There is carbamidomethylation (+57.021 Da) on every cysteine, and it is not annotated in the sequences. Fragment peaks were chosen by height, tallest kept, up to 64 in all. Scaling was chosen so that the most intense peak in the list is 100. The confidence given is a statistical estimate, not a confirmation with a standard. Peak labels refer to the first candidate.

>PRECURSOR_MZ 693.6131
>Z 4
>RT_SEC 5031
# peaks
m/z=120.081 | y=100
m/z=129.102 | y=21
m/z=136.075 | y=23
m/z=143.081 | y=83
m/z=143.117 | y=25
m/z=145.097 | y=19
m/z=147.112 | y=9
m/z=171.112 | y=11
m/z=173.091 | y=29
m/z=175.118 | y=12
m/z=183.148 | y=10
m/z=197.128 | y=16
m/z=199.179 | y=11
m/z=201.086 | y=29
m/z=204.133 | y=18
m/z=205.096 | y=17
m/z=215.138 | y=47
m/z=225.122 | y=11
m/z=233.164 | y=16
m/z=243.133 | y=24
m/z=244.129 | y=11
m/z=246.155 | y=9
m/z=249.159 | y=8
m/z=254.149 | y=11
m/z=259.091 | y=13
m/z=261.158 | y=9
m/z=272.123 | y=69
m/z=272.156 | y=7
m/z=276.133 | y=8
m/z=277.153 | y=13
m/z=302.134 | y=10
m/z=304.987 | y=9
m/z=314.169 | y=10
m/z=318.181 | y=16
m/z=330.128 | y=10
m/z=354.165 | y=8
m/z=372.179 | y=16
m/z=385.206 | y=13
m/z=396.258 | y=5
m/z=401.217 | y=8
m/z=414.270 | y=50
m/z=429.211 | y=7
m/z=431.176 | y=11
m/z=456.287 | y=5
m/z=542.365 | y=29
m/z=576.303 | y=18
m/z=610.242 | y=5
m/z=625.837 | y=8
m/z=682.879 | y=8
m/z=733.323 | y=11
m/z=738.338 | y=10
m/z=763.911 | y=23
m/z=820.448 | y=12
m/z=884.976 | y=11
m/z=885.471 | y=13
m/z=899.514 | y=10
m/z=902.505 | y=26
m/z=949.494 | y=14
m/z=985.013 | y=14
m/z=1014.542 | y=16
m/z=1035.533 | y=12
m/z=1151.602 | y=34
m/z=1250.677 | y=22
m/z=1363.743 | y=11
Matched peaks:
147.112  y1
204.133  y2
414.270  y4
542.365  y5
899.514  y8
1014.542  y9
1151.602  y10
576.303  y10++
1250.677  y11
625.837  y11++
1363.743  y12
763.911  y13++
820.448  y14++
884.976  y15++
949.494  y16++
985.013  y17++
1035.533  y18++
143.081  b2
272.123  b3
385.206  b4
129.102  y1-H2O
396.258  y4-H2O
244.129  a3
143.117  int. GL-CO
145.097  int. TA-CO
171.112  int. GL
173.091  int. TA
197.128  int. LT-H2O
201.086  int. AE
205.096  int. FG
215.138  int. LT
225.122  int. EL-H2O
233.164  int. LF-CO
243.133  int. EL
249.159  int. IY-CO
259.091  int. EE
261.158  int. LF
277.153  int. IY
302.134  int. TAE
314.169  int. AEL
318.181  int. LFG
330.128  int. AEE
431.176  int. TAEE
120.081  imm. F
136.075  imm. Y
885.471  y15++ M+1
Call: AAELFGLTAEEIYLVHDELDKPLGK
ID confidence: very strong, 99%
Also possible: n/a
Modifications: none
Calculated mass: 2770.4429 Da
Precursor error: -7.1 ppm
Intensity explained: 85%
Bonds covered: 18 of 24
Organism: Mus musculus

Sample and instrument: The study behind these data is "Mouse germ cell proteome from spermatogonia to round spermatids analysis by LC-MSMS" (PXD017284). The specimen is from Mus musculus. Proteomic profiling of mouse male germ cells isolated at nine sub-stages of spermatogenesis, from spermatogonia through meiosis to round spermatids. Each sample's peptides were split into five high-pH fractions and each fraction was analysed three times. Experimental condition: material: male germ cells; fraction: fraction 2. Digestion protease: trypsin. Note that the data were acquired on Q Exactive HF with HCD fragmentation.